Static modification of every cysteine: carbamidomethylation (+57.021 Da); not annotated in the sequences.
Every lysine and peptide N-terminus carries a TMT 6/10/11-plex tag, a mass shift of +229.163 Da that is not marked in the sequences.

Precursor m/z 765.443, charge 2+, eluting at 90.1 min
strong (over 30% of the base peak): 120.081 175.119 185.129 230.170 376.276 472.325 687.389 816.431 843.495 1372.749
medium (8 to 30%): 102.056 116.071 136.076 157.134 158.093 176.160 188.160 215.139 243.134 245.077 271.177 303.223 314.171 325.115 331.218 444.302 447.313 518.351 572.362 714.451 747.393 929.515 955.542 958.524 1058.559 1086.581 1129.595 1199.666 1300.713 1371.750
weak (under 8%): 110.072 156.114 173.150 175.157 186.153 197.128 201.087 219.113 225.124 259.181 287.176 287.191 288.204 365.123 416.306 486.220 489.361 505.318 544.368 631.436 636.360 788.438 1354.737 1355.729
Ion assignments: 102.056 [imm E] | 157.134 [int. AI-28] | 158.093 [y1-17] | 175.119 [y1] | 185.129 [int. AI] | 201.087 [int. EA] | 215.139 [int. EI-28] | 225.124 [int. EI-18] | 230.170 [whole tag] | 243.134 [int. EI] | 245.077 [int. DE] | 271.177 [y2-17] | 288.204 [y2] | 303.223 [a1] | 314.171 [int. IEA] | 331.218 [b1] | 416.306 [a2] | 444.302 [b2] | 472.325 [y4] | 486.220 [int. LQDE] | 544.368 [a3] | 572.362 [b3] | 687.389 [b4] | 714.451 [y6] | 788.438 [a5] | 816.431 [b5] | 843.495 [y7] | 929.515 [b6] | 958.524 [y8] | 1058.559 [b7] | 1086.581 [y9] | 1129.595 [b8] | 1199.666 [y10]
Potential peptides:
1. TLQDEIEAILR: firm
Molecular formula: C64[13C]4H117N16[15N]O22; Cleavages seen: 10 of 10; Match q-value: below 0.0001; Precursor neutral mass: 1528.871 Da; Stretches of unproven order: none

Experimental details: Species: Mus musculus. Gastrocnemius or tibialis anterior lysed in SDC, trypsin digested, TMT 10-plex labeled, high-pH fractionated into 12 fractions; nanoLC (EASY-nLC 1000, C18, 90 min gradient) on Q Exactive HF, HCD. Sample details: material: skeletal muscle. The enzyme used for digestion was trypsin. The instrument used was Q Exactive HF.